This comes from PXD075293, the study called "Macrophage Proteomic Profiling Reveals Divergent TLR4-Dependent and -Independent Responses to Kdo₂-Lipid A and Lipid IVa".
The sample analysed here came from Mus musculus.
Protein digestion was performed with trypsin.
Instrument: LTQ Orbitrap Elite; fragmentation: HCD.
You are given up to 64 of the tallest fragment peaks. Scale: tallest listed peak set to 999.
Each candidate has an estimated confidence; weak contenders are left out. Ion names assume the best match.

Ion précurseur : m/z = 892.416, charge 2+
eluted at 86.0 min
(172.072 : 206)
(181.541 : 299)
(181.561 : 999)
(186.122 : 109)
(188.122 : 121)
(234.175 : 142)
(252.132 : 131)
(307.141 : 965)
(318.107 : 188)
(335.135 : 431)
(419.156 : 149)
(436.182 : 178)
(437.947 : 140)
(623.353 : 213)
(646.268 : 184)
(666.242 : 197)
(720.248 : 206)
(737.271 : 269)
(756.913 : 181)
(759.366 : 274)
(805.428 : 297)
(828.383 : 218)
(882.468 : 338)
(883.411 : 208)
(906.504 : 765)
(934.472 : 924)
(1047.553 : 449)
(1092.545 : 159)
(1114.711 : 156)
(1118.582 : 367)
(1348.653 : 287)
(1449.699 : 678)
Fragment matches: 805.43 -> y7 | 934.47 -> y8 | 1047.55 -> y9 | 1118.58 -> y10 | 1348.65 -> y12 | 1449.70 -> y13 | 172.07 -> b1 | 335.14 -> b2 | 436.18 -> b3 | 666.24 -> b5 | 737.27 -> b6 | 318.11 -> b2-NH3 | 419.16 -> b3-NH3 | 720.25 -> b6-NH3 | 307.14 -> a2 | 883.41 -> precursor-H2O^2+
Best hit: (cam)-NYTDDAIETDDLTIK [medium]